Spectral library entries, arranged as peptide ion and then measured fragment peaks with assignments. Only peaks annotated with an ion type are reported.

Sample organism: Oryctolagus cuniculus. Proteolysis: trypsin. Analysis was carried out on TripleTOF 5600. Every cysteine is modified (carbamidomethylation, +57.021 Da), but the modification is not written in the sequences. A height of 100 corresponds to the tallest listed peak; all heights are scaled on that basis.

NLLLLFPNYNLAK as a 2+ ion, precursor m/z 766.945
120.081 | 27 (imm F) / 147.113 | 27 (y1) / 200.139 | 99 (a2) / 212.104 | 38 (PN internal)
228.134 | 74 (b2) / 341.222 | 100 (b3) / 454.307 | 27 (b4) / 489.213 | 27 (PNYN internal)
602.295 | 63 (PNYNL internal) / 608.342 | 16 (y5) / 819.433 | 100 (y7) / 949.461 | 11 (y8-NH3)
1079.591 | 43 (y9) / 1192.681 | 11 (y10) / 1305.746 | 11 (y11)
How sure: 0.99